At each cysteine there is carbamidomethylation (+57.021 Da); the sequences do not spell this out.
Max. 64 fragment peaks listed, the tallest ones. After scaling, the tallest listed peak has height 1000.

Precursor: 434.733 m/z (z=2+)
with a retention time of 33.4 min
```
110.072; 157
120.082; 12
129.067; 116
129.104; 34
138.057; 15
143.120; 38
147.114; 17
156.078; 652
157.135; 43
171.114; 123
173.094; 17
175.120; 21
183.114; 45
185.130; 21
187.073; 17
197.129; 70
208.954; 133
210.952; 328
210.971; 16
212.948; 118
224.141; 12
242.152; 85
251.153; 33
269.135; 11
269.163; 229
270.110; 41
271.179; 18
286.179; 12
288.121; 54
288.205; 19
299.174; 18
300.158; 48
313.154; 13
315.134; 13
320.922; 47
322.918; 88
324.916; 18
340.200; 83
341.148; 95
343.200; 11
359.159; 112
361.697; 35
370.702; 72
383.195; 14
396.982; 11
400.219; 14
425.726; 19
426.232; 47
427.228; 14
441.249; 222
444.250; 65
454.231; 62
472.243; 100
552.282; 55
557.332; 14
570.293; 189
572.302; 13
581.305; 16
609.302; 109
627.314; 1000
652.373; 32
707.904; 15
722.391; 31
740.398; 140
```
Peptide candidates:
1) GALGETALH - 99%
Chemical formula: C37H61N11O13; Monoisotopic mass: 867.4450 Da; Bond coverage: 7 of 8
Marked peaks: {"156.078": "y1", "269.163": "y2", "340.200": "y3", "441.249": "y4", "570.293": "y5", "627.314": "y6", "740.398": "y7", "370.702": "y7++", "129.067": "b2", "242.152": "b3", "299.174": "b4", "251.153": "y2-H2O", "552.282": "y5-H2O", "609.302": "y6-H2O", "722.391": "y7-H2O", "361.697": "y7-H2O++", "224.141": "b3-H2O", "271.179": "a4", "425.726": "prec-H2O++", "143.120": "int(LG-CO)", "157.135": "int(AL-CO)", "171.114": "int(LG)", "173.094": "int(TA)", "185.130": "int(AL)", "187.073": "int(GE)", "270.110": "int(GET-H2O)", "286.179": "int(TAL)", "288.121": "int(GET)", "300.158": "int(LGE)", "359.159": "int(GETA)", "110.072": "imm. H"}

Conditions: The sample analysed here came from Homo sapiens. The technique used to fragment the peptides was HCD.